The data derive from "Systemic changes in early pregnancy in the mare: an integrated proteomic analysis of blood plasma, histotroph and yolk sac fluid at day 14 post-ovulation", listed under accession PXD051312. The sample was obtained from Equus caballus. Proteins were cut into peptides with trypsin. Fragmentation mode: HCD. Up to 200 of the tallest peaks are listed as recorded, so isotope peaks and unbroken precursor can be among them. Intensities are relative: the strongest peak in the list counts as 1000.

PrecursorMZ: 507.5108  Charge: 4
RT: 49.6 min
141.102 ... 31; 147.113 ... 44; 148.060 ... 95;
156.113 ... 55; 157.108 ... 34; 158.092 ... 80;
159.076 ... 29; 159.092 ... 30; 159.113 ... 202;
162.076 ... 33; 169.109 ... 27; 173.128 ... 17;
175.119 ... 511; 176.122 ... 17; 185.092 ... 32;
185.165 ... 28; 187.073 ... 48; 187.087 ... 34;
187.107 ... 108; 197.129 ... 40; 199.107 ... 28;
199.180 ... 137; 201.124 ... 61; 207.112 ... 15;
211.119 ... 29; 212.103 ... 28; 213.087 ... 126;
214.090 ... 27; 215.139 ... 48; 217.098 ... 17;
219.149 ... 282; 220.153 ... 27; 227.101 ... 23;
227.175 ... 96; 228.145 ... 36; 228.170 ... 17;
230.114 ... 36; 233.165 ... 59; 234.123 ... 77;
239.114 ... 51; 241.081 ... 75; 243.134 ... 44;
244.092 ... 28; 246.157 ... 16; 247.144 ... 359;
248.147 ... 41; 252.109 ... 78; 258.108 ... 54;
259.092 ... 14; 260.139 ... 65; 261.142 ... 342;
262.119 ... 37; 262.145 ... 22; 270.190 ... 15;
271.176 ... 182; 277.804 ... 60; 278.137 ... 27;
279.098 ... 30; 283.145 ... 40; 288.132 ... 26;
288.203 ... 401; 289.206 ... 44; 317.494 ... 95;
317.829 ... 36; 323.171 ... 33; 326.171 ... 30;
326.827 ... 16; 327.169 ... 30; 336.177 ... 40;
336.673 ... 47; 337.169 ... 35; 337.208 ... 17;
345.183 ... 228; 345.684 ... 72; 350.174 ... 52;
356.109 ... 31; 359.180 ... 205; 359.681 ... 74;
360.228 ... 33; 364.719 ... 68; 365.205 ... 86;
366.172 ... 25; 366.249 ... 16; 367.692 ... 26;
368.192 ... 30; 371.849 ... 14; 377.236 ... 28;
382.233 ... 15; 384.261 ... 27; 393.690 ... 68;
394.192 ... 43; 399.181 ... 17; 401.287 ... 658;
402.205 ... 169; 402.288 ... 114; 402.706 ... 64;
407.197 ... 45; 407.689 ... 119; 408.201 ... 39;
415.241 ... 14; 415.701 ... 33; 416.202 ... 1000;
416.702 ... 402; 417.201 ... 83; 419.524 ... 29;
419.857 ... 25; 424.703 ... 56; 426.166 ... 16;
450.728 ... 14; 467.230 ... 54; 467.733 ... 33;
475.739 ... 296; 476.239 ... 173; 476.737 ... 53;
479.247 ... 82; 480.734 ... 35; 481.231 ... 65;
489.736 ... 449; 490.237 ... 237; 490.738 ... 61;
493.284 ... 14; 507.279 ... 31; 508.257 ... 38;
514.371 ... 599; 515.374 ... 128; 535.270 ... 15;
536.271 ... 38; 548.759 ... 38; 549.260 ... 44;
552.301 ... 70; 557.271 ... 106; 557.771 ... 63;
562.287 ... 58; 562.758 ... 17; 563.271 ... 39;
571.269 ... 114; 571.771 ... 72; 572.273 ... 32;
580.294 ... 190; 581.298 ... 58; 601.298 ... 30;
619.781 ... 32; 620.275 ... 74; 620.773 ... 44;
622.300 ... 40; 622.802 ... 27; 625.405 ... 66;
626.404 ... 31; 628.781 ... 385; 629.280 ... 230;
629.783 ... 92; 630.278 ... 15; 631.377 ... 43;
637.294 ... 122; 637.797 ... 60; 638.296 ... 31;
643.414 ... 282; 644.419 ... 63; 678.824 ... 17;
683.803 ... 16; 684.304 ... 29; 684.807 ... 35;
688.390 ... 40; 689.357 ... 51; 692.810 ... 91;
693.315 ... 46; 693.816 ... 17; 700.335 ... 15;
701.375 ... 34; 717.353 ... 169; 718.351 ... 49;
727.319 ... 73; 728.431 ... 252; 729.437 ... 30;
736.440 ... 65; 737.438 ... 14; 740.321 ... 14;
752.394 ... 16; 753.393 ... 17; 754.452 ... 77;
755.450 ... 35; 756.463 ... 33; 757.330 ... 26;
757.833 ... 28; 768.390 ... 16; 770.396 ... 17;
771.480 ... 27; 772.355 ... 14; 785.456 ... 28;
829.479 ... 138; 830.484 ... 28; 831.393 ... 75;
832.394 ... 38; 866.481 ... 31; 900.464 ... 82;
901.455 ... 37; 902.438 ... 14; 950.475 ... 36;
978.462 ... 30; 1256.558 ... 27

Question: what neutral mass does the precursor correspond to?
2026.014 Da, obtained as 4 × (m/z − 1.00728).

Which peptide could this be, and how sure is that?
RAHNTHNFYDQELILR
Estimated confidence: firm, 99%

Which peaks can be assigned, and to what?
y1-H2O at 157.108 | y1-NH3 at 158.092 | y1 at 175.119 | y1+i at 176.122 | internal-LI-CO at 199.180 | b2-NH3 at 211.119 | internal-EL-CO at 215.139 | internal-LI at 227.175 | b2 at 228.145 | internal-QE-CO at 230.114 | internal-NF-CO at 234.123 | internal-TH at 239.114 | internal-EL at 243.134 | internal-DQ at 244.092 | internal-HN at 252.109 | internal-QE at 258.108 | internal-NF at 262.119 | y2-H2O at 270.190 | y2-NH3 at 271.176 | b7³⁺ at 277.804 | b7³⁺+i at 278.137 | internal-YD at 279.098 | y2 at 288.203 | y2+i at 289.206 | b8³⁺ at 326.827 | a3 at 337.208 | b6-H2O²⁺ at 350.174 | b6²⁺ at 359.180 | b6²⁺+i at 359.681 | b3 at 365.205 | y6-H2O²⁺ at 377.236 | y3-NH3 at 384.261 | y3 at 401.287 | y3+i at 402.288 | b7-H2O²⁺ at 407.197 | b7-NH3²⁺ at 407.689 | b7²⁺ at 416.202 | b7²⁺+i at 416.702 | b7²⁺+2i at 417.201 | b10³⁺ at 419.524 | b10³⁺+i at 419.857 | internal-FYD at 426.166 | y14⁴⁺ at 450.728 | b4 at 479.247 | b8-H2O²⁺ at 480.734 | b8²⁺ at 489.736 | b8²⁺+i at 490.237 | b8²⁺+2i at 490.738 | y4 at 514.371 | y4+i at 515.374 | a5 at 552.301 | b5-H2O at 562.287 | b9-NH3²⁺ at 562.758 | b5-NH3 at 563.271 | b9²⁺ at 571.269 | b9²⁺+i at 571.771 | b9²⁺+2i at 572.273 | b5 at 580.294 | b5+i at 581.298 | b10-H2O²⁺ at 619.781 | y5-H2O at 625.405 | y5-H2O+i at 626.404 | b10²⁺ at 628.781 | b10²⁺+i at 629.280 | b10²⁺+2i at 629.783 | y5 at 643.414 | y5+i at 644.419 | b11-H2O²⁺ at 683.803 | a6 at 689.357 | b11²⁺ at 692.810 | b11²⁺+i at 693.315 | b11²⁺+2i at 693.816 | b6 at 717.353 | b6+i at 718.351 | y6-NH3 at 754.452 | y6-NH3+i at 755.450 | b12²⁺ at 757.330 | b12²⁺+i at 757.833 | b7 at 831.393 | b7+i at 832.394 | a8 at 950.475 | b8 at 978.462 | b10 at 1256.558